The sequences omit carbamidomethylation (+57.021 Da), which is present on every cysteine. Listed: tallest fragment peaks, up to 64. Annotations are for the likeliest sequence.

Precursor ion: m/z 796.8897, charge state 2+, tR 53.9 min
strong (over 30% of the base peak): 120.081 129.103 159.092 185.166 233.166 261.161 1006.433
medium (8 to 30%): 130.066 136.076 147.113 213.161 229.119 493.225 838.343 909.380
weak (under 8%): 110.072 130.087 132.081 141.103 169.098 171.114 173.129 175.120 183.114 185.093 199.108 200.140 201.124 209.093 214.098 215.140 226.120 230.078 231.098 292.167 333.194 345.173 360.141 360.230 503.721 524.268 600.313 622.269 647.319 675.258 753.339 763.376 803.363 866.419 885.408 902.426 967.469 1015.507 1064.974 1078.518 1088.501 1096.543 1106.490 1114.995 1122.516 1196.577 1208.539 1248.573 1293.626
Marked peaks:
mz,ion
175.120,y1 +R
524.268,y4 +FAM
753.339,y6 +ND
866.419,y7 +L
967.469,y8 +T
1196.577,y10 +TQ
1293.626,y11 +P
647.319,y11^2
229.119,b2 +ID
622.269,y5-17
201.124,a2
120.081,imm(F)
Peptide: IDAPTQTLNDFAMR
Match confidence: very strong
Formula: C68H109N19O23S | Error: -1.0 ppm | Share of listed intensity explained: 21% | Bonds covered: 8 of 13 | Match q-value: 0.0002 | Neutral mass: 1591.765 Da | Order not fixed by the main ion series: I1-D2, T5-Q6, N9-D10, F11-M13

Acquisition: Recorded for this sample: organism: mouse cecal microbiota; treatment: 100% U-13C glucose labelling; medium: deoxygenated M9 medium with 0.3 g/L sodium thioglycolate; setting: anaerobic incubation. The peptides come from proteins digested with trypsin. MS2 spectra: HCD, acquired on Orbitrap Fusion Lumos.